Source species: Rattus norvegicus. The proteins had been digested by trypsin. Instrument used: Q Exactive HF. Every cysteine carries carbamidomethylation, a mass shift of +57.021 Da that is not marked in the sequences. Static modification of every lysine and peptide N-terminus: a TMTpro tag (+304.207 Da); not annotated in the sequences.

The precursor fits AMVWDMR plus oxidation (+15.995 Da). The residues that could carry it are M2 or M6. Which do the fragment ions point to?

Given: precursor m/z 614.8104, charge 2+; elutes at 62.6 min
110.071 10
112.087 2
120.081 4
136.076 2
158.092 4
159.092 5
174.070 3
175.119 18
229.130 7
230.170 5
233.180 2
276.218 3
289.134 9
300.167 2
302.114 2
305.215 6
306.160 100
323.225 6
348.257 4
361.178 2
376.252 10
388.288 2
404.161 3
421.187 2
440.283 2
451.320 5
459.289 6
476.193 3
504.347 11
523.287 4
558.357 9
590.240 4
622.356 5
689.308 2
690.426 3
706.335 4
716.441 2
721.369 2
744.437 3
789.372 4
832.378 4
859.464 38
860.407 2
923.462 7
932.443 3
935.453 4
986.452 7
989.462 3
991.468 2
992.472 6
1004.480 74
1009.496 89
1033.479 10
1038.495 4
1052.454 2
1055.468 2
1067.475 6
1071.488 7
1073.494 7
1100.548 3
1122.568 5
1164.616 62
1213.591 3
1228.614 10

M2 fits y_2+ at 306.160, b_3+ at 622.356 and b_5+ at 923.462; the alternative, M6, fails to. The modification is assigned to M2: AM[+15.9949]VWDMR.

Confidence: 0.99
Peaks accounted for: 175.119 y_1+, 306.160 y_2+, 421.187 y_3+, 706.335 y_5+, 376.252 b_1+, 523.287 b_2+, 622.356 b_3+, 923.462 b_5+, 158.092 y_1-NH3+, 289.134 y_2-NH3+, 404.161 y_3-NH3+, 590.240 y_4-NH3+, 689.308 y_5-NH3+, 789.372 y_6-CH4SO+, 459.289 b_2-CH4SO+, 558.357 b_3-CH4SO+, 744.437 b_4-CH4SO+, 859.464 b_5-CH4SO+, 348.257 a_1+, 1228.614 prec+, 112.087 immonium R-NH3, 159.092 immonium W, 305.215 cleaved tag